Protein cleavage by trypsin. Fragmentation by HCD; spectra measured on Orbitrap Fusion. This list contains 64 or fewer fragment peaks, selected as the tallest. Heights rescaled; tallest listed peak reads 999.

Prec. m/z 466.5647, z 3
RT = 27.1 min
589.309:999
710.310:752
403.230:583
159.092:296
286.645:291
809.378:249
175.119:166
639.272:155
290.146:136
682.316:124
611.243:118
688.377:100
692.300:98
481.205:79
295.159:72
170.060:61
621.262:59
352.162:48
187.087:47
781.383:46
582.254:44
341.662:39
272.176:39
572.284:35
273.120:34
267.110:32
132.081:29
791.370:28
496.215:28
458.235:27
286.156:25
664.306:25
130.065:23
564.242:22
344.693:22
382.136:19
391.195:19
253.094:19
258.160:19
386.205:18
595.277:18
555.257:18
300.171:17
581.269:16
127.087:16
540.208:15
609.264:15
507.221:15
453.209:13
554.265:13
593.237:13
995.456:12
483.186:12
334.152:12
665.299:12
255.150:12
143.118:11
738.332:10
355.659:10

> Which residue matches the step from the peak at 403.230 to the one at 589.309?
The observed gap, 186.079, agrees with the residue mass of tryptophan (W), 186.079.

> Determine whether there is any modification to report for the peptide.
No, none to report.

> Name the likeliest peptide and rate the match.
- VDHETGAVWLDR: very high

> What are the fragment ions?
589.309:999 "y4"
710.310:752 "b7"
403.230:583 "y3"
159.092:296 "imm W"
286.645:291 "y4-NH3++"
809.378:249 "b8"
175.119:166 "y1"
639.272:155 "b6"
290.146:136 "y2"
682.316:124 "a7"
611.243:118 "unknown"
688.377:100 "y5"
692.300:98 "b7-H2O"
481.205:79 "b4"
295.159:72 "y4++"
170.060:61 "unknown"
621.262:59 "b6-H2O"
352.162:48 "b3"
187.087:47 "unknown"
781.383:46 "a8"
582.254:44 "b5"
341.662:39 "unknown"
272.176:39 "internal WL-CO"
572.284:35 "y4-NH3"
273.120:34 "y2-NH3"
267.110:32 "internal HE"
132.081:29 "unknown"
791.370:28 "b8-H2O"
496.215:28 "unknown"
458.235:27 "unknown"
286.156:25 "y4-H2O++"
664.306:25 "unknown"
130.065:23 "unknown"
564.242:22 "b5-H2O"
344.693:22 "y5++"
382.136:19 "internal DHE"
391.195:19 "unknown"
253.094:19 "internal DH"
258.160:19 "unknown"
386.205:18 "y3-NH3"
595.277:18 "unknown"
555.257:18 "unknown"
300.171:17 "internal WL"
581.269:16 "unknown"
127.087:16 "unknown"
540.208:15 "unknown"
609.264:15 "unknown"
507.221:15 "unknown"
453.209:13 "a4"
554.265:13 "unknown"
593.237:13 "unknown"
995.456:12 "b9"
483.186:12 "internal DHET"
334.152:12 "b3-H2O"
665.299:12 "unknown"
255.150:12 "unknown"
143.118:11 "unknown"
738.332:10 "unknown"
355.659:10 "b7++"

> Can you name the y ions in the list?
y1, y2, y3, y4 and y5.

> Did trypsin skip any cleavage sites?
No site was missed.

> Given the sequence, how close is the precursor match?
The theoretical m/z is 466.5651, which gives an error of -0.9 ppm.

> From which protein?
Inorganic pyrophosphatase (ppa, A0A0D8FST2), residues 20 to 31.